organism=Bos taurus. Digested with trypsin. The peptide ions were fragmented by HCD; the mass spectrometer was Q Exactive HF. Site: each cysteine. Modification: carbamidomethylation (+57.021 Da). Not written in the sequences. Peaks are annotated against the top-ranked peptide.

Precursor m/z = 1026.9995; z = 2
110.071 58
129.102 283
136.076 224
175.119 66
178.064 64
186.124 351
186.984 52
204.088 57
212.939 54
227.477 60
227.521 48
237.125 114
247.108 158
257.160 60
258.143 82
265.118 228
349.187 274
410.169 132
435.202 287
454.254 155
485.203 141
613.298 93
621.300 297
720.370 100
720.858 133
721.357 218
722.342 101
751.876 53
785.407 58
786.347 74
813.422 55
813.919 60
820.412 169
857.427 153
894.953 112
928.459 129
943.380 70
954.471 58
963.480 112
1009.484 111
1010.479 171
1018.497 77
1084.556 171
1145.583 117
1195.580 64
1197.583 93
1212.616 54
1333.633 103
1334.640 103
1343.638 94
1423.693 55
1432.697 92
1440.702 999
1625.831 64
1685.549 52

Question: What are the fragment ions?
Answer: y3 at 435.202, y5 at 621.300, y6 at 720.370, y7 at 857.427, y8 at 928.459, y10 at 1084.556, y11 at 1212.616, y12 at 1343.638, y13 at 1440.702, y13^2 at 720.858, y15 at 1625.831, y15^2 at 813.422, y16^2 at 894.953, b2 at 265.118, b4 at 485.203, b5 at 613.298, b12 at 1333.633, b13 at 1432.697, y1-H2O at 129.102, y2-H2O at 257.160, y2-NH3 at 258.143, y11-NH3 at 1195.580, y13-NH3 at 1423.693, b2-H2O at 247.108, b3-H2O at 410.169, a2 at 237.125, p-NH3^2 at 1018.497, internal GK at 186.124, internal YGK at 349.187, imm(H) at 110.071, imm(Y) at 136.076, y13^2 13C at 721.357, y15^2 13C at 813.919, b12 13C at 1334.640

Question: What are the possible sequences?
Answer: YTYGKPMQGVAHVSVCQK, probability 99%